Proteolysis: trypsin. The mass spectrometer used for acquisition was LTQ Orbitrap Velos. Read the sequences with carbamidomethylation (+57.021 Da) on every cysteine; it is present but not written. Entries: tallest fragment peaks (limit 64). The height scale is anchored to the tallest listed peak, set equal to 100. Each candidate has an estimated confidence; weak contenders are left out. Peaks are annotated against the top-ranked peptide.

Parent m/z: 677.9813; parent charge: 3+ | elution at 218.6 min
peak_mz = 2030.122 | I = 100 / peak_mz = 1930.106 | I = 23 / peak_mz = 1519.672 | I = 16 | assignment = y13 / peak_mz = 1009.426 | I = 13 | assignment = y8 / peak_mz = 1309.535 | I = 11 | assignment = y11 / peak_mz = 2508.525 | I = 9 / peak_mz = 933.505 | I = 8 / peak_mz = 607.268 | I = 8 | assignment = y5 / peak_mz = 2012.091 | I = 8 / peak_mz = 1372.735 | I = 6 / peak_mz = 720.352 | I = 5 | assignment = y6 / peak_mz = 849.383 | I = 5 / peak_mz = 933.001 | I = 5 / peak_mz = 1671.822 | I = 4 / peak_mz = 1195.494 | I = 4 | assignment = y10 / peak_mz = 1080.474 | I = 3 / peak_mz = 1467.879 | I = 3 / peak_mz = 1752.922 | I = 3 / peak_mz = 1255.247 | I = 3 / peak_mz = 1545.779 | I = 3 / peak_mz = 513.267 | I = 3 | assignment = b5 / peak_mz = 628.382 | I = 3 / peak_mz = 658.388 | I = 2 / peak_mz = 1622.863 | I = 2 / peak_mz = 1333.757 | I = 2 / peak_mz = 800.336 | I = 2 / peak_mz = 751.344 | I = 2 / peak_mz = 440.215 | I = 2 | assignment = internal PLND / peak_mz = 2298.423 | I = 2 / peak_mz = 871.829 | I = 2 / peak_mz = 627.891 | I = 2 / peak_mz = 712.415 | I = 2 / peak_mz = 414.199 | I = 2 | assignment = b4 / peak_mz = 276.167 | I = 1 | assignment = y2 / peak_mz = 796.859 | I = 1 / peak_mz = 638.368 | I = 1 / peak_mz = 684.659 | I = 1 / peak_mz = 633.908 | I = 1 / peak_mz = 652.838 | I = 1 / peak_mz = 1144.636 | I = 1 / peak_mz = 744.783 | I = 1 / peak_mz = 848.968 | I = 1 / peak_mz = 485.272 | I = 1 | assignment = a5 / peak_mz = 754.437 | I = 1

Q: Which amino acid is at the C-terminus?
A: Arginine (R)

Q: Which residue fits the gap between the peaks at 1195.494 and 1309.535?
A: They sit 114.041 apart, and that matches asparagine (N) (residue mass 114.043).

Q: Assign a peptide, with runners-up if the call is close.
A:
1. ADLNVPLNDACEITDDTR | 0.99

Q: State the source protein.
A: Phosphoglycerate kinase (LOC112281452, A9TC11), residues 97 to 114.

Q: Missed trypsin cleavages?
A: No site was missed.

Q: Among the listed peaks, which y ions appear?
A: y2, y5, y6, y8, y10, y11 and y13.